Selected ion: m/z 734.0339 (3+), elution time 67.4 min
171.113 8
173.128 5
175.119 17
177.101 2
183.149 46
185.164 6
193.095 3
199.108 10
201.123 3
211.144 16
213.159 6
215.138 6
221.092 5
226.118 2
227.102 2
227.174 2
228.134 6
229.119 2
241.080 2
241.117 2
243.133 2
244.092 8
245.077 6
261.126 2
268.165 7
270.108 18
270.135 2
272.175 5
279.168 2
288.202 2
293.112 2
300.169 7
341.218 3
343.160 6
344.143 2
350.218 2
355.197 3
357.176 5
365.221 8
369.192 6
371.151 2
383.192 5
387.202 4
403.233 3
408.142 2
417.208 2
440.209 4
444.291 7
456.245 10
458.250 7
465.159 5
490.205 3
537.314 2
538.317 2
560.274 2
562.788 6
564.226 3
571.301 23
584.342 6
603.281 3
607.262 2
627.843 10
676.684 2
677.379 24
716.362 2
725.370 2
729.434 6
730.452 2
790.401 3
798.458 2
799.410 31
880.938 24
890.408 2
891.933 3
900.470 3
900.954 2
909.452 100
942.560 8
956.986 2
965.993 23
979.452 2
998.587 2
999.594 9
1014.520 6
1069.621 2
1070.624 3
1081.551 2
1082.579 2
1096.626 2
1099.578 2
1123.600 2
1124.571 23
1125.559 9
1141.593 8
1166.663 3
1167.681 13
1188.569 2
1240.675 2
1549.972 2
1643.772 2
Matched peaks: 175.119 (y1+ +R) | 288.202 (y2+ +I) | 444.291 (y4+ +GV) | 729.434 (y6+ +RE) | 365.221 (y6++) | 458.250 (y8++ +AD) | 1141.593 (y10+ +PE) | 571.301 (y10++) | 627.843 (y11++ +I) | 677.379 (y12++ +V) | 799.410 (y14++ +ED) | 880.938 (y15++ +Y) | 909.452 (y16++ +G) | 965.993 (y17++ +L) | 1014.520 (y18++ +P) | 676.684 (y18+++) | 270.108 (b3+ +GDP) | 383.192 (b4+ +L) | 440.209 (b5+ +G) | 603.281 (b6+ +Y) | 1124.571 (y10-NH3+) | 562.788 (y10-NH3++) | 790.401 (y14-H2O++) | 956.986 (y17-H2O++) | 355.197 (a4+) | 171.113 (internal LG) | 183.149 (internal PL-CO) | 185.164 (internal VI-CO) | 193.095 (internal GY-CO) | 199.108 (internal PE-CO) | 211.144 (internal PL) | 213.159 (internal VI) | 221.092 (internal GY) | 227.102 (internal PE) | 245.077 (internal ED) | 268.165 (internal PLG) | 293.112 (internal YE) | 344.143 (internal EDV) | 408.142 (internal YED) | 465.159 (internal GYED) | 560.274 (internal PLGYE)
Candidate peptides:
- GDPLGYEDVIPEADREGVIR (99%)
Mass error: -0.4 ppm | Matched intensity: 70% | Bonds covered: 13 of 19

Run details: The sample derives from Homo sapiens. Experimental condition: clinical group: rheumatoid arthritis; material: CD14+ monocytes; treatment: tocilizumab; time: 4 months; method: LC-MS/MS Q Exactive. Fragmentation was carried out by HCD.